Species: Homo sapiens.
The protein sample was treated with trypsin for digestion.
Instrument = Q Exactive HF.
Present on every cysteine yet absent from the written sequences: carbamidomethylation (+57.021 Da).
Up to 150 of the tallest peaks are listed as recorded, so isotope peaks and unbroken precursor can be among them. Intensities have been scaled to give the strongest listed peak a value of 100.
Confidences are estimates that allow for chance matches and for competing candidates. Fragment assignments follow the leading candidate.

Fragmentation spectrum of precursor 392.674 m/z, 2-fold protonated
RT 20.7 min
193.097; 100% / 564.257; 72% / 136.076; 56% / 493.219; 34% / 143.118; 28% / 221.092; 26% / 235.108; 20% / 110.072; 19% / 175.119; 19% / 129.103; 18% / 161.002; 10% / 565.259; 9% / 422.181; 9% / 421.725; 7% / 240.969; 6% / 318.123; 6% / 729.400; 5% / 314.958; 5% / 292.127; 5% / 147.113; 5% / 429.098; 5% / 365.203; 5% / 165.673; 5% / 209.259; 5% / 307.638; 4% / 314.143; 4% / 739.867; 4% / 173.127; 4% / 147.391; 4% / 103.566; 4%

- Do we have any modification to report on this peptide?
  No, none to report.

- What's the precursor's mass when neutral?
  783.333 Da, the result of (m/z minus 1.00728) times 2.

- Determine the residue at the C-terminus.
  Arginine, R.

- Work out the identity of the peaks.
    175.119 y1
  422.181 y3
  493.219 y4
  564.257 y5
  221.092 b2
  292.127 b3
  318.123 y2-NH3
  193.097 a2
  235.108 int YA
  136.076 imm Y
  565.259 y5 isotope

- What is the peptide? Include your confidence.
  GYAASCR - high

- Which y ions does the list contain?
  y1, y3, y4 and y5.

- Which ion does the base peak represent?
  For m/z 193.097, the assignment is a2: the first 2 residues (GY), charge 1+, minus CO.